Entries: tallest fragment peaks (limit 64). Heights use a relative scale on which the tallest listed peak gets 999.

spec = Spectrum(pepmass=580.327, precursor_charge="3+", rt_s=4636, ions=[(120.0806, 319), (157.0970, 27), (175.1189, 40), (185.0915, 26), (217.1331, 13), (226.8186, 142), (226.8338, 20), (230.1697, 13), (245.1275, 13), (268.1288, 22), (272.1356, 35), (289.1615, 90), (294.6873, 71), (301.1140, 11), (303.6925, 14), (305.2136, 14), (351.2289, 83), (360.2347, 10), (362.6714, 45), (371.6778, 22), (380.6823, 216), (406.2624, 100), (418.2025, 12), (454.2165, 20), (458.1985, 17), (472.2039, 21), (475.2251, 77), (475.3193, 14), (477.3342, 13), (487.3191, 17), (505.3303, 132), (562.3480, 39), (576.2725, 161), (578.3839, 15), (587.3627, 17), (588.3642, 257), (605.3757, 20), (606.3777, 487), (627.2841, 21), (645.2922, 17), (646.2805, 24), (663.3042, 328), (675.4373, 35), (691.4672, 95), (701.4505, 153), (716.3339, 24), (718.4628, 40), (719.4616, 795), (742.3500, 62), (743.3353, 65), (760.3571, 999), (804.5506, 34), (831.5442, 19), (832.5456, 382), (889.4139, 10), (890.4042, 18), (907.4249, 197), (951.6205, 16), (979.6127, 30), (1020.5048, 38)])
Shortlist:
* [+304.2071]-TVTLLFPSTGENR (very high)
Calculated monoisotopic mass: 1737.9586 Da
Explained intensity: 89%
Order taken from the database: none
Identified fragments:
120.0806 F immonium
157.0970 int PS-CO
175.1189 y1
185.0915 int PS
217.1331 int FP-CO
245.1275 int FP
272.1356 y2-NH3
289.1615 y2
301.1140 int GEN
305.2136 whole tag
371.6778 y7-H2O²⁺
380.6823 y7²⁺
406.2624 b1
418.2025 y3
454.2165 y8²⁺
458.1985 y4-NH3
472.2039 int PSTGE
475.2251 y4
477.3342 a2
487.3191 b2-H2O
505.3303 b2
576.2725 y5
578.3839 a3
588.3642 b3-H2O
606.3777 b3
645.2922 y6-H2O
646.2805 y6-NH3
663.3042 y6
691.4672 a4
701.4505 b4-H2O
719.4616 b4
742.3500 y7-H2O
743.3353 y7-NH3
760.3571 y7
804.5506 a5
832.5456 b5
889.4139 y8-H2O
890.4042 y8-NH3
907.4249 y8
951.6205 a6
979.6127 b6
1020.5048 y9

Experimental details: For digestion, trypsin was used. Spectra from Orbitrap Fusion Lumos.